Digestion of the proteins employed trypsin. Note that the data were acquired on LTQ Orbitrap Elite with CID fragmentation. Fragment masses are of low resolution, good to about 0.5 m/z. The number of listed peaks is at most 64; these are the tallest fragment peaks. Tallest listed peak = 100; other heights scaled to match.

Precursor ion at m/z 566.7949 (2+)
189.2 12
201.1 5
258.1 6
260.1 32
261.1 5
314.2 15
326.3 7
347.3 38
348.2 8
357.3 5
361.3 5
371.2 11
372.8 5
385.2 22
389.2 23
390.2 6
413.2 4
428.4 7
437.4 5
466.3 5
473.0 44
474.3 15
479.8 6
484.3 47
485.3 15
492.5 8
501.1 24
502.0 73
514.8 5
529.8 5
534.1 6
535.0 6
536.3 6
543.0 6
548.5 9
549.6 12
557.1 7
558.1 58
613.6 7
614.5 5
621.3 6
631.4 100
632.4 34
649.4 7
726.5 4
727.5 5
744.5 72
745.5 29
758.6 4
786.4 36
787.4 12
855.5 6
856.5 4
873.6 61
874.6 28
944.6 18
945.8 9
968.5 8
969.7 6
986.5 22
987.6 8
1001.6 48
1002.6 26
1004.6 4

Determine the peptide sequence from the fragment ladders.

Precursor at m/z 566.7949 and 2+, hence neutral mass 1131.575 Da.

y series from the C-terminal end, starting value H2O + H+ (19.018):
y? 347.3: +328.3 = residues not identified by this step
y? 484.3: +137.0 = H
y? 631.4: +147.1 = F
y? 744.5: +113.1 = L/I
y? 873.6: +129.1 = E
y? 944.6: +71.0 = A
y? 1001.6: +57.0 = G
Going from the last y ion to the whole peptide (MH+): 131.0 = M

b ions, from the N-terminus, starting at a proton (1.007):
b2 189.2: +188.2 = a mass that would fit G + M, or S + T
b3 260.1: +70.9 = A
b4 389.2: +129.1 = E
b6 649.4: +260.2 = a mass that would fit E + M, or F + L/I, or L/I + M(+15.99), or P + Y
b7 786.4: +137.0 = H
b9 986.5: +200.1 = a mass that would fit A + E, or L/I + S, or T + V
Last b ion to MH+ minus water: 128.1 = K/Q

These singly charged ions give only part of the sequence: MGAELFH(200.1 Da)(K/Q). L is written for L/I.

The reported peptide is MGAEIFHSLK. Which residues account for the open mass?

The gap of 200.1 is SL, calculated 200.116.
Calculated mass 1131.575 Da; observed 1131.575 Da.

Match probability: 99%
Identified fragments:
347.3 → y3
484.3 → y4
631.4 → y5
744.5 → y6
372.8 → y6^2+
873.6 → y7
944.6 → y8
473.0 → y8^2+
1001.6 → y9
189.2 → b2
260.1 → b3
389.2 → b4
649.4 → b6
786.4 → b7
986.5 → b9
466.3 → y4-18
726.5 → y6-18
727.5 → y6-17
492.5 → y9-18^2+
371.2 → b4-18
968.5 → b9-18
361.3 → a4
474.3 → a5
558.1 → precursor-18^2+
390.2 → b4 isotope
485.3 → y4 isotope
632.4 → y5 isotope
745.5 → y6 isotope
787.4 → b7 isotope
874.6 → y7 isotope
945.8 → y8 isotope
987.6 → b9 isotope
1002.6 → y9 isotope